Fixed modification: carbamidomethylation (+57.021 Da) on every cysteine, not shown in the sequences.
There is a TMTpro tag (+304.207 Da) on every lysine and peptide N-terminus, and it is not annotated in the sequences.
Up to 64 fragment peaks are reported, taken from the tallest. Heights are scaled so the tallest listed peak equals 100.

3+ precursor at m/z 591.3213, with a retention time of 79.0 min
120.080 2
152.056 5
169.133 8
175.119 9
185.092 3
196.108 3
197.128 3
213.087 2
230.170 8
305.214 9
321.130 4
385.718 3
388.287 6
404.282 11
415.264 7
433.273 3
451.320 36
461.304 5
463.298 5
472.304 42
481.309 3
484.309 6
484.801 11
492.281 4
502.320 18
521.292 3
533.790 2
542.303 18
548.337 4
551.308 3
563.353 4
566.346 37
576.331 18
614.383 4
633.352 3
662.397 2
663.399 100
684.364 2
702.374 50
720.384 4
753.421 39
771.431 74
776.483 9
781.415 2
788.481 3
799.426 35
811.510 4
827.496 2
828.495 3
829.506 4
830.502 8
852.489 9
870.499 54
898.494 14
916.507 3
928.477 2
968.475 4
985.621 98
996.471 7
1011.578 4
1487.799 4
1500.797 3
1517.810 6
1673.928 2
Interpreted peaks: y1 +K (451.32) | y2 +D (566.35) | y3 +P (663.40) | y4 +L (776.48) | b1 +V (404.28) | b2 +G (461.30) | b3 +D (576.33) | b4 +G (633.35) | b7 +S(ph)PV (996.47) | b5-H3PO4 (702.37) | b6-H3PO4 (799.43) | b7-H3PO4 (898.49) | b8-H3PO4 (1011.58) | a3 (548.34) | a7 (968.48) | tag ion (305.21)
Top candidate: VGDGS(ph)PVLPDK
Estimated confidence: firm, 99%
PTMs: phosphorylation on S5
Elemental formula: C63[13C]14H129N14[15N]4O26P
Cleavages seen: 8 of 10
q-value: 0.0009
Precursor neutral mass: 1770.942 Da

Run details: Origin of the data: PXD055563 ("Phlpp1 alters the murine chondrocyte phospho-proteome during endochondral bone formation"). Sample source (organism): Mus musculus. Digestion was done with trypsin. The data come from Orbitrap Fusion Lumos.